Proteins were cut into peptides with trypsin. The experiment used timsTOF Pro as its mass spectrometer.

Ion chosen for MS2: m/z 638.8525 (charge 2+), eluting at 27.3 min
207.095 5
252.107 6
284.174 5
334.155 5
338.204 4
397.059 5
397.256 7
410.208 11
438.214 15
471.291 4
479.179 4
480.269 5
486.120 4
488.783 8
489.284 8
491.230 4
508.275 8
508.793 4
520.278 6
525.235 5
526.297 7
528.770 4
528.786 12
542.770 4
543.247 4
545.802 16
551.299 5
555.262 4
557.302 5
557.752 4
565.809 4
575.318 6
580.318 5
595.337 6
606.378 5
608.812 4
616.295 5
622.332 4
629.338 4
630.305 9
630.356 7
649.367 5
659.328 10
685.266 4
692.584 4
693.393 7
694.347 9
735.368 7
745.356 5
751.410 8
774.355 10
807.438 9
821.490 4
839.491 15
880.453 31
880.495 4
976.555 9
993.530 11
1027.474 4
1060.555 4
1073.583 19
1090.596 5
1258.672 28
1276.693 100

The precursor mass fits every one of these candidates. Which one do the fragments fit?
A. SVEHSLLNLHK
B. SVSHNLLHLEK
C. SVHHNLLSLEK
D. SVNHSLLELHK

Choice D (SVNHSLLELHK). Ion matches (b and y): 8 for A, 7 for B, 4 for C and 15 for D.

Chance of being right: 0.99
Peaks accounted for: 284.174 -> y2, 397.256 -> y3, 526.297 -> y4, 839.491 -> y7, 976.555 -> y8, 488.783 -> y8^2+, 1090.596 -> y9, 545.802 -> y9^2+, 595.337 -> y10^2+, 438.214 -> b4, 525.235 -> b5, 751.410 -> b7, 880.453 -> b8, 993.530 -> b9, 565.809 -> b10^2+, 821.490 -> y7-H2O, 480.269 -> y8-NH3^2+, 1073.583 -> y9-NH3, 1276.693 -> parent, 489.284 -> y8^2+ isotope